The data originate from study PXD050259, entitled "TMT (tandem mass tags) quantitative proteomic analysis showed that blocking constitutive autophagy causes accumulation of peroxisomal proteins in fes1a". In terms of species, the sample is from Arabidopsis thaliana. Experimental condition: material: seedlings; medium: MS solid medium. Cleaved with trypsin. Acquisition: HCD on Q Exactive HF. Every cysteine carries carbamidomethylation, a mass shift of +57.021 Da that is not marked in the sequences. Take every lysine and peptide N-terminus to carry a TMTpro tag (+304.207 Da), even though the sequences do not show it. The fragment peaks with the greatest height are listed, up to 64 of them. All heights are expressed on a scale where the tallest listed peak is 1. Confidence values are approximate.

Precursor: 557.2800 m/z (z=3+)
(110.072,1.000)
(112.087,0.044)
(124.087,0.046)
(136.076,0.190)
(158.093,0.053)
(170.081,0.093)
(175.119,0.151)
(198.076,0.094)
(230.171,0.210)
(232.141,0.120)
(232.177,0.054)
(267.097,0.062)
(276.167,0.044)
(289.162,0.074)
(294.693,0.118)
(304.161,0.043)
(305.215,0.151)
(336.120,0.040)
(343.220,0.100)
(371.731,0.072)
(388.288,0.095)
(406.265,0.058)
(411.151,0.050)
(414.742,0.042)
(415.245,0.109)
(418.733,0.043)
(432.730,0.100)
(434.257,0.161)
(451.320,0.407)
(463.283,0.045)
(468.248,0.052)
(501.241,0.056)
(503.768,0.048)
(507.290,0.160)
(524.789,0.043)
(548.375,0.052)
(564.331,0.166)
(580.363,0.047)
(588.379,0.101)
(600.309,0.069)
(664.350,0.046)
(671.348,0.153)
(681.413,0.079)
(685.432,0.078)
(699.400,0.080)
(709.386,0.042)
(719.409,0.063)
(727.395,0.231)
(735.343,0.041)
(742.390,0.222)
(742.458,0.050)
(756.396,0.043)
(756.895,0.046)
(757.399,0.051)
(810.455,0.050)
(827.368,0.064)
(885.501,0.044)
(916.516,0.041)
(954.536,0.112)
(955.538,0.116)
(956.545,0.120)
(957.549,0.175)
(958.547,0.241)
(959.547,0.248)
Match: TGTYHAAVM(ox)ENR
Probability: 99%
Chemical formula: C64[13C]7H113N19[15N]2O23S; Calculated monoisotopic mass: 1668.8214 Da; Precursor mass error: -2.0 ppm; Bond coverage: 9 of 11; Measured neutral mass: 1668.818 Da; Order not fixed by the main ion series: V8-E10
Annotation:
- immonium H, 110.072
- immonium R-17, 112.087
- immonium Y, 136.076
- y1-17, 158.093
- y1, 175.119
- y2, 289.162
- tag ion, 305.215
- b1, 406.265
- b5(2+), 432.730
- b2, 463.283
- b6(2+), 468.248
- y4-64, 501.241
- b7(2+), 503.768
- b3, 564.331
- y5-64, 600.309
- y6-64, 671.348
- a4, 699.400
- b4-18, 709.386
- b4, 727.395
- y6, 735.343